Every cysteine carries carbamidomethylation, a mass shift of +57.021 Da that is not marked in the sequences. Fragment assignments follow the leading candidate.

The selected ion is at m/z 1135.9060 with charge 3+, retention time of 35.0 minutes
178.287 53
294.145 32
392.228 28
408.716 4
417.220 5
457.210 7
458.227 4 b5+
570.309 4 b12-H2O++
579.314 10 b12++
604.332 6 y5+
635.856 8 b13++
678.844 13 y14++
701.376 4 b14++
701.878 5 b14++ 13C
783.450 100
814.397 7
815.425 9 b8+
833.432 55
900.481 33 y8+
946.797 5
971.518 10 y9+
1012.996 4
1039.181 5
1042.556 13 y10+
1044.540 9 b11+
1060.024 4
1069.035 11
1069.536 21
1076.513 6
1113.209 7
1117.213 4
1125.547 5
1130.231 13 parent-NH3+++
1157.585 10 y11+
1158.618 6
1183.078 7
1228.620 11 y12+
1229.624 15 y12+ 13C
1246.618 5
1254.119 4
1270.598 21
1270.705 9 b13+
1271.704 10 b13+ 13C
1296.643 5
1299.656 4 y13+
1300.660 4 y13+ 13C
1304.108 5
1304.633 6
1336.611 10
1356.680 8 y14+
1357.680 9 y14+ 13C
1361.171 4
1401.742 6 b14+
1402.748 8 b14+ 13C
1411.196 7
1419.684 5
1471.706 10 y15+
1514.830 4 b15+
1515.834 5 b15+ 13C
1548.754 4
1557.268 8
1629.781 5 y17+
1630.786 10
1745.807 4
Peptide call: VSVGDKTQTGALIMIFDSADGAADAAPAQAEEKK
Conf.: confident, 99%
Modifications: none | Elemental formula: C145H237N39O53S | Monoisotopic mass: 3404.6770 Da | Intensity explained: 35% | Bond coverage: 17 of 33 | Protein's organism: Escherichia coli | Residues the ladder does not order: V1-D5, K6-Q8, T9-A11, F16-D17, S18-A19, P27-Q29, A30-K34

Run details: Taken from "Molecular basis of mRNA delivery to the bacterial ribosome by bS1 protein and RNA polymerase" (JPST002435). In terms of species, the sample is from Escherichia coli. Sample conditions: fraction: peptide SEC fraction 6. Peptides were produced with trypsin as the protease. Which instrument and fragmentation? Orbitrap Fusion Lumos and HCD.